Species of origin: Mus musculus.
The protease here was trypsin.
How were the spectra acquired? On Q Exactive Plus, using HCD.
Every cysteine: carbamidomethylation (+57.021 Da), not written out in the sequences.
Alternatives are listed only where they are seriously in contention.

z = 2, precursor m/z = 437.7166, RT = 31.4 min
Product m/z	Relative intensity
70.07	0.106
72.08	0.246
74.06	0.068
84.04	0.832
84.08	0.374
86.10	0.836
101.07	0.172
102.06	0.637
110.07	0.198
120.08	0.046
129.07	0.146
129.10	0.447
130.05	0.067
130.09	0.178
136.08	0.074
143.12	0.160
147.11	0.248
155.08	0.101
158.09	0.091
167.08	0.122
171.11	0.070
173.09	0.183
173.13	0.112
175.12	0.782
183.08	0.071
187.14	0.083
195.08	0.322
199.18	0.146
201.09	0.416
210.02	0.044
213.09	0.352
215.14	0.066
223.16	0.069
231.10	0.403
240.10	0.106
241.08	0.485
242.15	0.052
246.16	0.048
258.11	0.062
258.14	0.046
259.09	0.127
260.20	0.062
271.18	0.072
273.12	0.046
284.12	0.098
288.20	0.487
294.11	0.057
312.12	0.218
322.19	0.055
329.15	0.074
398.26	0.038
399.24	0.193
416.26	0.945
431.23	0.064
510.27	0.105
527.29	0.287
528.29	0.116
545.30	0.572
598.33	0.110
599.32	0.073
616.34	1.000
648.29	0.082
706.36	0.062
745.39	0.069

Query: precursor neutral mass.
The neutral mass is 873.419 Da, from (m/z − 1.00728) × 2.

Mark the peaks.
y1 +R 175.12, y2 +I 288.20, y3 +Q 416.26, y4 +E 545.30, y5 +A 616.34, y6 +E 745.39, b2 +EE 259.09, y1-NH3 158.09, y2-NH3 271.18, y3-NH3 399.24, y4-H2O 527.29, y5-H2O 598.33, y5-NH3 599.32, b2-H2O 241.08, b3-H2O 312.12, a1 102.06, a2 231.10, int. EA-CO 173.09, int. EA-H2O 183.08, int. EA 201.09, int. EQ-H2O 240.10, int. QI 242.15, int. EQ 258.11, int. AEQ 329.15, imm. E-H2O 84.04, imm. L/I 86.10, imm. Q 101.07

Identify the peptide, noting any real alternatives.
  EEAEQIR, very high

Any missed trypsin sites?
Missed cleavages: none.

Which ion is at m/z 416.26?
The peak at m/z 416.26 is the ion y3, which here means the last 3 residues (QIR), charge 1+.